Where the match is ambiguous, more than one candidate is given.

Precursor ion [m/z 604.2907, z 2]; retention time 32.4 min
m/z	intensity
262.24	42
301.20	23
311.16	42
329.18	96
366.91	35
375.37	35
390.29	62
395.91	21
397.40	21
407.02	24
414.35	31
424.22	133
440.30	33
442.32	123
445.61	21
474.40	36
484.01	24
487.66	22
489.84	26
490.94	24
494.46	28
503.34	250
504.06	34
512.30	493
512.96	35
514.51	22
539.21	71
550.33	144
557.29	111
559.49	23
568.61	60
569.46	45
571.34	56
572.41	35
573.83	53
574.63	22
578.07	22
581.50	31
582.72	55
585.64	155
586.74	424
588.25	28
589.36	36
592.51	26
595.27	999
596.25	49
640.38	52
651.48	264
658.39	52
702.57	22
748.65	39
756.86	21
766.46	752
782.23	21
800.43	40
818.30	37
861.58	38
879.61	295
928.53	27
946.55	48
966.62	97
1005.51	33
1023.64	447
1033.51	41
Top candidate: ALGSLDTC[+57.0215]QSR
Reliability: 0.99
Modified residues: carbamidomethylation on C8
Formula: C47H82N16O19S
Mass error: +0.5 ppm
Matched intensity: 71%
Backbone bonds with an ion: 9 of 10
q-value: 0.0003
Organism: Trypanosoma brucei
Observed mass: 1206.567 Da
Peak annotations: 595.27 (precursor-H2O^2), 766.46 (y(6)), 512.30 (y(9)^2), 1023.64 (y(9)), 879.61 (y(7)), 651.48 (y(5)), 503.34 (y(9)-H2O^2), 550.33 (y(4)), 424.22 (b(5)-H2O), 442.32 (b(5)), 557.29 (b(6)), 966.62 (y(8)), 329.18 (b(4)), 390.29 (y(3)), 640.38 (b(7)-H2O), 658.39 (b(7)), 946.55 (b(9)), 262.24 (y(2)), 1033.51 (b(10)), 800.43 (b(8)-H2O), 861.58 (y(7)-H2O), 928.53 (b(9)-H2O), 301.20 (a(4))

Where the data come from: The sample under study is from Trypanosoma brucei. Tandem affinity purification of TAP-ERBP1 (IgG sepharose, TEV cleavage, calmodulin column, EGTA elution) from bloodstream-form T. brucei; co-purifying proteins analysed by LC-MS on an LTQ Orbitrap; label-free quantification. The sample: material: bloodstream-form cells, affinity-purified protein complexes; extract: tandem affinity purification eluate. Digestion of the proteins employed trypsin. MS2 spectra: CID, acquired on LTQ Orbitrap. MS2 resolution: low (0.5 m/z tolerance).